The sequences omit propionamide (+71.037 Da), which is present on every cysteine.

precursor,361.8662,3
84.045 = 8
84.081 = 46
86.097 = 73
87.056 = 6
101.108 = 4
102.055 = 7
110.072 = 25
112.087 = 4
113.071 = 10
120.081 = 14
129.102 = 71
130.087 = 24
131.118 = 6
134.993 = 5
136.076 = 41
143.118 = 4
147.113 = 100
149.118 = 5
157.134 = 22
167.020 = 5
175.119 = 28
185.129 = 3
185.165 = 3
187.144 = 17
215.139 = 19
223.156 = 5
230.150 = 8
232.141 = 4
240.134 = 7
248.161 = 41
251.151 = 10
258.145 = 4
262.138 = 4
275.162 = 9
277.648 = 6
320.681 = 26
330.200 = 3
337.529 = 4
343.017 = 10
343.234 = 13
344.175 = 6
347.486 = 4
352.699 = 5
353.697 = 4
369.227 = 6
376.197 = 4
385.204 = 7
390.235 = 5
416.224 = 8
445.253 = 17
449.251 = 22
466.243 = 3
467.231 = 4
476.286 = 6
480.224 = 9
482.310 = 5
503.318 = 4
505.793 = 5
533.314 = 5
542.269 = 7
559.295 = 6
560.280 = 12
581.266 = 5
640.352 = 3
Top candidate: HLSENIKDK
Confidence: almost certain, 99%
Bonds covered: 6 of 8
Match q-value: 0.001
Neutral mass: 1082.577 Da
Annotated peaks: 84.045: immonium E-H2O | 84.081: immonium K-NH3 | 86.097: immonium L/I | 87.056: immonium N | 101.108: immonium K | 102.055: immonium E | 110.072: immonium H | 129.102: y1-H2O | 130.087: y1-NH3 | 147.113: y1 | 223.156: a2 | 251.151: b2 | 262.138: y2 | 390.235: y3 | 467.231: b4 | 503.318: y4 | 581.266: b5

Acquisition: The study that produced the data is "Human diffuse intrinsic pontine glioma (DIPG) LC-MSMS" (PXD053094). The biological material was derived from Homo sapiens. Digestion of the proteins employed trypsin. Fragmentation was carried out by HCD, with Q Exactive HF as the instrument.